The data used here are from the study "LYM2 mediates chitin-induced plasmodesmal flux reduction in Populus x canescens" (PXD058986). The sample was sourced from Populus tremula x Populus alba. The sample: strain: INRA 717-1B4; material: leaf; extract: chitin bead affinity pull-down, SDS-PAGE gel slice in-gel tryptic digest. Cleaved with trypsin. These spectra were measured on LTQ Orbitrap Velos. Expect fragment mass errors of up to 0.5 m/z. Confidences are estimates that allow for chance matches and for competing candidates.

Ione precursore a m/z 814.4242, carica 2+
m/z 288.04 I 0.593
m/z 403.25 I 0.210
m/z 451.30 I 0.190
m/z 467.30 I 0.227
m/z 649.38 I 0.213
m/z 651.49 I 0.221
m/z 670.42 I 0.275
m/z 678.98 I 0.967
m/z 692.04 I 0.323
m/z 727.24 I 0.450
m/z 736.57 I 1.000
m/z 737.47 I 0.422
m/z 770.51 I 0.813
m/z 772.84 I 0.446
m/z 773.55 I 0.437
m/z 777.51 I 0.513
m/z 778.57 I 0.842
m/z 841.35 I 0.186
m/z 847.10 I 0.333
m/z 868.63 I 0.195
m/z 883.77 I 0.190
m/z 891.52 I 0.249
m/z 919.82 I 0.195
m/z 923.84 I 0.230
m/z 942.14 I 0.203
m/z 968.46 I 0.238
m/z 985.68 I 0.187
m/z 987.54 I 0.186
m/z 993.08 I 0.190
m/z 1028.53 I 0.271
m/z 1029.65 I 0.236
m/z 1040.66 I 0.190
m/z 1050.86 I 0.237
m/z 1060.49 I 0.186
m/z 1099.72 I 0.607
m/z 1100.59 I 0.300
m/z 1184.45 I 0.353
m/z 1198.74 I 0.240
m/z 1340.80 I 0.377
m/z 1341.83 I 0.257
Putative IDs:
  GVN(+0.98)GTVAHEFIVDLR (very likely, 95%)
Mods: deamidation on N3
Elemental formula: C72H114N20O23
Calculated monoisotopic mass: 1626.8366 Da
Backbone bonds with an ion: 8 of 14
Observed mass: 1626.834 Da
Stretches of unproven order: G1-V2, G4-T5, E9-V12, L14-R15
Peak labels:
  288.04 y2
  403.25 y3
  678.98 y12(2+)
  736.57 y13(2+)
  891.52 y7
  1028.53 y8
  1099.72 y9
  1100.59 y9 M+1
  1198.74 y10
  1340.80 b13
  1341.83 b13 M+1